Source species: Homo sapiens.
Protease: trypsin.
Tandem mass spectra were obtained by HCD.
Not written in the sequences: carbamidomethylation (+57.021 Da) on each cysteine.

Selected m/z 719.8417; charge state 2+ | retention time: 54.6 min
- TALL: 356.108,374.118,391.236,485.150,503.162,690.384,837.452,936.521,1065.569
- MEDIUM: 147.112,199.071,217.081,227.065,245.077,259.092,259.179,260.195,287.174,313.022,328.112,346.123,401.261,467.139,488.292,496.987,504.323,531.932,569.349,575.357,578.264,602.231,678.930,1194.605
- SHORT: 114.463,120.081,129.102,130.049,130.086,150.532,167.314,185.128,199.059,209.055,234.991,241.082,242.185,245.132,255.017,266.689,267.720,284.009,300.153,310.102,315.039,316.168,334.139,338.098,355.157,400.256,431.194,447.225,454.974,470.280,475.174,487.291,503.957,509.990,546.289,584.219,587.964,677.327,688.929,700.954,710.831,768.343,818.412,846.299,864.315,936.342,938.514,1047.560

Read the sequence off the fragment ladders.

The precursor ion (m/z 719.8417, charge 2+) has a neutral mass of 1437.669 Da.

y ladder from the C-terminus, baseline water + proton = 19.018:
y1 147.112: +128.094 = K
y2 260.195: +113.083 = L/I
y3 391.236: +131.041 = M
y4 504.323: +113.087 = L/I
y5 575.357: +71.034 = A
y6 690.384: +115.027 = D
y7 837.452: +147.068 = F
y8 936.521: +99.069 = V
MH+ exceeds the last y ion by 502.16, corresponding to an unresolved gap

Start at 1.007 (a proton) and follow the b series from the N-terminus:
b(n) 503.162: +502.155 = an unresolved gap
b(n) 602.231: +99.069 = V

Result: <gap 502.155>VFDALMLK, incomplete where a mass is shown. Any L could be I.

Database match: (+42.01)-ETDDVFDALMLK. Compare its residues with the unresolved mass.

(+42.01)-ETDD weighs 502.155, for the gap of 502.155.
Its calculated mass is 1437.670 Da, and the precursor gives 1437.669.

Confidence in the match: 0.99
Annotation:
mz,ion
120.081,immonium F
129.102,y1-H2O
130.086,y1-NH3
147.112,y1
185.128,internal AL
199.071,internal TD-H2O
217.081,internal TD
242.185,y2-H2O
245.132,internal LM
260.195,y2
300.153,internal DAL
316.168,internal ALM
334.139,internal FDA
391.236,y3
431.194,internal DALM
447.225,internal FDAL
485.150,b4-H2O
487.291,y4-NH3
503.162,b4
504.323,y4
575.357,y5
584.219,b5-H2O
602.231,b5
690.384,y6
710.831,parent-H2O^2
837.452,y7
936.521,y8